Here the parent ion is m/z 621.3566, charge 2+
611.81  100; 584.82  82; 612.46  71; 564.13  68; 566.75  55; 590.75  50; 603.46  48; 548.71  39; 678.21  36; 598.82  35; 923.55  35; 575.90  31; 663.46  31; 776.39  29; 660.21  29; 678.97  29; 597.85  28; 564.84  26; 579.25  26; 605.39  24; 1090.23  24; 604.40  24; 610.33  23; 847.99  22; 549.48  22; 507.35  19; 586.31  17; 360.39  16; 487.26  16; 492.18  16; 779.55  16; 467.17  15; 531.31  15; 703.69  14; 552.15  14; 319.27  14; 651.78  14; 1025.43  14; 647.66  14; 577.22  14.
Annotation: 507.35 y4+, 564.13 y5+, 663.46 y6+, 776.39 y7+, 923.55 y8+, 319.27 b3+, 579.25 b5+, 678.21 b6+, 660.21 b6-H2O+, 612.46 precursor-H2O++
Best match: GC[+57.0215]TFLVGLIQK[+6.0201]
Chance of being right: 0.99
Calculated mass: 1240.6945 Da
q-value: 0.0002
Neutral mass: 1240.699 Da
Order not shown by the fragments: G1-T3, L8-K11

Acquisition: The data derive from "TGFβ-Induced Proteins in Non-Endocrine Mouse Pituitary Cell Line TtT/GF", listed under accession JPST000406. Sample from Mus musculus. The study asks which proteins are induced by TGFβ in the mouse pituitary cell line TtT/GF, which has folliculostellate and pericyte-like properties. SILAC was used: vehicle-treated cells in light medium were mixed with heavy-labelled cells treated with TGFβ or with the TGFβ receptor I inhibitor SB431542, in three experiments, with fractionated samples measured twice. Experimental condition: strain: TtT/GF; material: cultured cells; silac mix: vehicle (light) and SB431542 TGFβ receptor I inhibitor (heavy); fraction: fraction 23. Enzyme used for proteolysis: trypsin. Source instrument: LTQ Orbitrap. Fragment masses are of low resolution, good to about 0.5 m/z.